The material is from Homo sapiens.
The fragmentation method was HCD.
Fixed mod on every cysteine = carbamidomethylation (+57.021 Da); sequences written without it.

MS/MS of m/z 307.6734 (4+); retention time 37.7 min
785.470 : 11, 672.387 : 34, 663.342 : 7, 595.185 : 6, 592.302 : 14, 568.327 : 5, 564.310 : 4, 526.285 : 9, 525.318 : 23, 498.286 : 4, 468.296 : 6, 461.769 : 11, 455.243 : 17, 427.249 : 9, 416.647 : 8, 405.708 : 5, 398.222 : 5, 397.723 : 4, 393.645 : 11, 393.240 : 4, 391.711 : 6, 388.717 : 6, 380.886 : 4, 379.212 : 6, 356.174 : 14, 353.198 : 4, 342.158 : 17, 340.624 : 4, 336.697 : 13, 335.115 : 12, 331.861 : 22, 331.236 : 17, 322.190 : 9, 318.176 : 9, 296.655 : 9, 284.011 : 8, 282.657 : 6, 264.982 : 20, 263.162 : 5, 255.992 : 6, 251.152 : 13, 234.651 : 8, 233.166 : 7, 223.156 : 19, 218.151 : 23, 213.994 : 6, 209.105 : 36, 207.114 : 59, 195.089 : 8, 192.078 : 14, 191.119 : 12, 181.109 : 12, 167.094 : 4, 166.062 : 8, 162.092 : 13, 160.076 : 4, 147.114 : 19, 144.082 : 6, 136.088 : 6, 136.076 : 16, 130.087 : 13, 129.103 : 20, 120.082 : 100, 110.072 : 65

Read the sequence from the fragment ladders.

Precursor at m/z 307.6734 and 4+, hence neutral mass 1226.664 Da.

Starting from water plus a proton (19.018), the y series reads from the C-terminus:
y1 147.114: +128.096 = K
y2 218.151: +71.037 = A
y3 331.236: +113.085 = L/I
y4 468.296: +137.060 = H
y5 525.318: +57.022 = G
y6 672.387: +147.069 = F
y7 785.470: +113.083 = L/I
The last y ion falls 442.20 short of MH+, which corresponds to a gap (residues unknown)

These singly charged ions give only part of the sequence: <gap 442.20>LFGHLAK. L stands for leucine or isoleucine, which have the same mass.

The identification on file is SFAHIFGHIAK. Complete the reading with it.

The gap of 442.20 is SFAH, calculated 442.196.
The whole peptide comes to 1226.656 Da, against 1226.664 measured.

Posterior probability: 0.99
Peaks accounted for:
110.07	Imm-H
120.08	Imm-F
129.10	y_1-H2O
130.09	y_1-NH3
147.11	y_1
167.09	internal GH-CO
181.11	internal AH-CO
195.09	internal GH
207.11	a_2
209.11	internal AH
218.15	y_2
223.16	internal HI-CO
234.65	y_4^2
251.15	internal HI
263.16	y_5^2
322.19	internal AHI
331.24	y_3
331.86	y_9^3
336.70	y_6^2
342.16	internal FGH
356.17	internal FAH
379.21	internal GHIA
380.89	y_10^3
393.24	y_7^2
398.22	internal HIF
455.24	internal HIFG
461.77	y_8^2
468.30	y_4
525.32	y_5
672.39	y_6
785.47	y_7